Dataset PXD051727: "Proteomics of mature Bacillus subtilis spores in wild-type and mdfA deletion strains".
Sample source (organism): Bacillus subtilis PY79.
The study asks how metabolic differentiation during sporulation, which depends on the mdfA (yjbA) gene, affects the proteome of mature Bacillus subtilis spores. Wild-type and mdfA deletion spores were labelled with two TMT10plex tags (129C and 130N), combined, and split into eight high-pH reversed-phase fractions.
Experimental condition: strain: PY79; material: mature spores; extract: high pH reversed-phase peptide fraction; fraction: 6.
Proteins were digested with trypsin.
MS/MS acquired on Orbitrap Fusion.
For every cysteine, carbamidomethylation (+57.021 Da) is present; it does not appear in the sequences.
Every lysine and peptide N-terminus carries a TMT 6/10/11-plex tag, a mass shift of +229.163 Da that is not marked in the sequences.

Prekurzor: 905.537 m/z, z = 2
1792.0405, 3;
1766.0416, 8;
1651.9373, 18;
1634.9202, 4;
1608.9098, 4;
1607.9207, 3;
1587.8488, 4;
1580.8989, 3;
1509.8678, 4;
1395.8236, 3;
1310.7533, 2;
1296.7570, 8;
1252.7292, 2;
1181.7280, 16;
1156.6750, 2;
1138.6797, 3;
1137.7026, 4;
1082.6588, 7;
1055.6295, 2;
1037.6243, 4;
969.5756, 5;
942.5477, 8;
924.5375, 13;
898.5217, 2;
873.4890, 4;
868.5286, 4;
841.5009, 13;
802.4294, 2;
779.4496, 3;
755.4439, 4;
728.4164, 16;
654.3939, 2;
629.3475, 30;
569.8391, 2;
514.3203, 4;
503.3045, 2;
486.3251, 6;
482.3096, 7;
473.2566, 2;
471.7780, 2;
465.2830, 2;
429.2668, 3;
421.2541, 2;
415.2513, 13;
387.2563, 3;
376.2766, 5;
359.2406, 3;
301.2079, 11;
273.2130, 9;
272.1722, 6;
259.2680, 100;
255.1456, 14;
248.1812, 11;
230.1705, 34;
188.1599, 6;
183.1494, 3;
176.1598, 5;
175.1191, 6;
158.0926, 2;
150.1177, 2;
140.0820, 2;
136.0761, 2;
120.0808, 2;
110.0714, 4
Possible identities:
  ANVDVLTLTATPIPR [99%]
Calculated mass: 1809.0563 Da; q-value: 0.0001; Species: Bacillus subtilis; Precursor neutral mass: 1809.059 Da; Order not fixed by the main ion series: A10-T11, P12-I13
Assigned peaks:
1792.0405, 3 ?;
1766.0416, 8 ?;
1651.9373, 18 ?;
1634.9202, 4 ?;
1608.9098, 4 ?;
1607.9207, 3 ?;
1587.8488, 4 ?;
1580.8989, 3 ?;
1509.8678, 4 y14;
1395.8236, 3 y13;
1310.7533, 2 b11-18;
1296.7570, 8 y12;
1252.7292, 2 ?;
1181.7280, 16 y11;
1156.6750, 2 b9;
1138.6797, 3 b9-18;
1137.7026, 4 ?;
1082.6588, 7 y10;
1055.6295, 2 b8;
1037.6243, 4 b8-18;
969.5756, 5 y9;
942.5477, 8 b7;
924.5375, 13 b7-18;
898.5217, 2 ?;
873.4890, 4 ?;
868.5286, 4 y8;
841.5009, 13 b6;
802.4294, 2 ?;
779.4496, 3 ?;
755.4439, 4 y7;
728.4164, 16 b5;
654.3939, 2 y6;
629.3475, 30 b4;
569.8391, 2 ?;
514.3203, 4 b3;
503.3045, 2 ?;
486.3251, 6 a3;
482.3096, 7 y4;
473.2566, 2 ?;
471.7780, 2 ?;
465.2830, 2 y4-17;
429.2668, 3 ?;
421.2541, 2 ?;
415.2513, 13 b2;
387.2563, 3 a2;
376.2766, 5 ?;
359.2406, 3 ?;
301.2079, 11 b1;
273.2130, 9 a1;
272.1722, 6 y2;
259.2680, 100 ?;
255.1456, 14 y2-17;
248.1812, 11 ?;
230.1705, 34 cleaved tag;
188.1599, 6 ?;
183.1494, 3 ?;
176.1598, 5 ?;
175.1191, 6 y1;
158.0926, 2 y1-17;
150.1177, 2 ?;
140.0820, 2 ?;
136.0761, 2 ?;
120.0808, 2 ?;
110.0714, 4 ?